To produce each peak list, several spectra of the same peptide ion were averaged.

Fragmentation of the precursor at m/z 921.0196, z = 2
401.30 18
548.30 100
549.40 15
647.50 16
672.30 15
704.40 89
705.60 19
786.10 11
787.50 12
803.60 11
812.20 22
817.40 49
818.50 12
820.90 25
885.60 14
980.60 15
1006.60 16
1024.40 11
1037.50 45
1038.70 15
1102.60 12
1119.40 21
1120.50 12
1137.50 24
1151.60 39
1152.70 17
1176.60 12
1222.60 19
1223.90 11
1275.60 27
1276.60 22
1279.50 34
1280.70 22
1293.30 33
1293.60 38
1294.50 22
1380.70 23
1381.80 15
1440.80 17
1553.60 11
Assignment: TVFLTGANGYLGVFILR (99%)
Elemental formula: C88H137N21O22
Theoretical neutral mass: 1840.0247 Da
Matched intensity: 78%
Bond coverage: 12 of 16
Species: Schizosaccharomyces pombe
Order taken from the database: T1-V2, F3-L4, I15-R17
Ion assignments: 401.30 -> y3, 548.30 -> y4, 647.50 -> y5, 704.40 -> y6, 817.40 -> y7, 980.60 -> y8, 1037.50 -> y9, 1151.60 -> y10, 1222.60 -> y11, 1279.50 -> y12, 1380.70 -> y13, 820.90 -> y15²⁺, 1024.40 -> b10, 1137.50 -> b11, 1293.60 -> b13, 1440.80 -> b14, 672.30 -> b7-H2O, 1176.60 -> b12-H2O, 1275.60 -> b13-H2O, 549.40 -> y4 13C, 705.60 -> y6 13C, 818.50 -> y7 13C, 1038.70 -> y9 13C, 1152.70 -> y10 13C, 1280.70 -> y12 13C, 1294.50 -> b13 13C, 1381.80 -> y13 13C

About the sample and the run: Organism: Schizosaccharomyces pombe. Ions fragmented via CID. MS2 resolution: low (0.5 m/z tolerance).